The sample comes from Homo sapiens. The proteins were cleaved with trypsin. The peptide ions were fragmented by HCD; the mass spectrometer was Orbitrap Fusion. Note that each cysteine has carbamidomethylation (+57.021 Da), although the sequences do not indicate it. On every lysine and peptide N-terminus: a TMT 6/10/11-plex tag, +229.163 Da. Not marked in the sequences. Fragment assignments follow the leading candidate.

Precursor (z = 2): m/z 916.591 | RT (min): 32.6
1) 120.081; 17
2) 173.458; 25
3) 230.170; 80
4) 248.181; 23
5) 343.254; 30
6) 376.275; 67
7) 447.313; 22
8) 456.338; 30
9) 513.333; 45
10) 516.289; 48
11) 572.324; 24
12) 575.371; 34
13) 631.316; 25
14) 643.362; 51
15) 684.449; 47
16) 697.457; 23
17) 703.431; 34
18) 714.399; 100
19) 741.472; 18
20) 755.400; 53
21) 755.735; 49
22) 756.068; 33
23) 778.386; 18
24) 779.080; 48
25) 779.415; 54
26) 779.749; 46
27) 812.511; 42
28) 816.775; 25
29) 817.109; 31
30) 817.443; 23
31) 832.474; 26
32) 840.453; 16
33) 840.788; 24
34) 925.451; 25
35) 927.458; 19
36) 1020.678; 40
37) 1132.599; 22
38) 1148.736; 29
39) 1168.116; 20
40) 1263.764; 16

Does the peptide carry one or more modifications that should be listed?
No, none.

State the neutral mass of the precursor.
Neutral mass: 1831.167 Da; formula: (m/z − 1.00728) × 2.

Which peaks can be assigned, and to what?
whole tag 230.170 | b1 343.254 | y1 376.275 | b2 456.338 | y2 513.333 | b4 684.449 | y4 697.457 | b5 741.472 | b6 812.511 | y7 1020.678 | y9 1148.736 | y10 1263.764

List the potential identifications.
LLLDGAPLIAIHK (0.99)

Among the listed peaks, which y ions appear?
y1, y2, y4, y7, y9 and y10.

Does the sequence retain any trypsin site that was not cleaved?
None.

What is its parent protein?
Haloacid dehalogenase-like hydrolase domain-containing protein 2 (HDHD2, Q9H0R4), residues 133 to 145.

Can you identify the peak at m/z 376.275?
Ion y1 is the peak at m/z 376.275: the last residue (K), charge 1+.